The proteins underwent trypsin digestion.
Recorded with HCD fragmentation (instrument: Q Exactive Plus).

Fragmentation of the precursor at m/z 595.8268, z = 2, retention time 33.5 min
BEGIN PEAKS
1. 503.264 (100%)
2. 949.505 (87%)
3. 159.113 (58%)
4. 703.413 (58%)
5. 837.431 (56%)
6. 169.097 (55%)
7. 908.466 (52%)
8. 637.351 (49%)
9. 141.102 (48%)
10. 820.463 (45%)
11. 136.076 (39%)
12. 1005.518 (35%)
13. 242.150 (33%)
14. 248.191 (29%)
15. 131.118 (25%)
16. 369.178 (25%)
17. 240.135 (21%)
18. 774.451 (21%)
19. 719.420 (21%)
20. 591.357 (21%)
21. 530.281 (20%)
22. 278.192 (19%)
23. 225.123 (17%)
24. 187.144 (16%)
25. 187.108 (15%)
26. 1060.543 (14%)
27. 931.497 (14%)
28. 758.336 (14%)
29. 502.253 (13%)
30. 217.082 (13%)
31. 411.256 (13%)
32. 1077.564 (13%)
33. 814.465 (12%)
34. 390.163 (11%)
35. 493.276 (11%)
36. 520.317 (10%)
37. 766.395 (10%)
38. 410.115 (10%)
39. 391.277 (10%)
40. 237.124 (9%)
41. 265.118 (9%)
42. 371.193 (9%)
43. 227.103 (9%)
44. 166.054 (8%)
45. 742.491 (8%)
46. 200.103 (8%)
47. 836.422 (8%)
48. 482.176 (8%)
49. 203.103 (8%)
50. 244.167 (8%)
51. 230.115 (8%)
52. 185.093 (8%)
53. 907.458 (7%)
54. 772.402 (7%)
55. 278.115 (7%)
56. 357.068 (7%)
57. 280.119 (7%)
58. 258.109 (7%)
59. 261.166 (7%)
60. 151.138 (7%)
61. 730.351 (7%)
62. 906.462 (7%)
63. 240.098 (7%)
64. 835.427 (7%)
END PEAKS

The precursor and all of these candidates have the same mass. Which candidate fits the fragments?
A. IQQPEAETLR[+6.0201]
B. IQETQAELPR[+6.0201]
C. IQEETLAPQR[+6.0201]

Which one? B, IQETQAELPR[+6.0201].

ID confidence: 99%
Interpreted peaks: b2-17 (225.123), b2 (242.150), y2-17 (261.166), y2 (278.192), b3 (371.193), y3 (391.277), y4 (520.317), y9-18(2+) (530.281), y5 (591.357), y6 (719.420), y7 (820.463), y8-18 (931.497), y8 (949.505), y9-17 (1060.543), y9 (1077.564)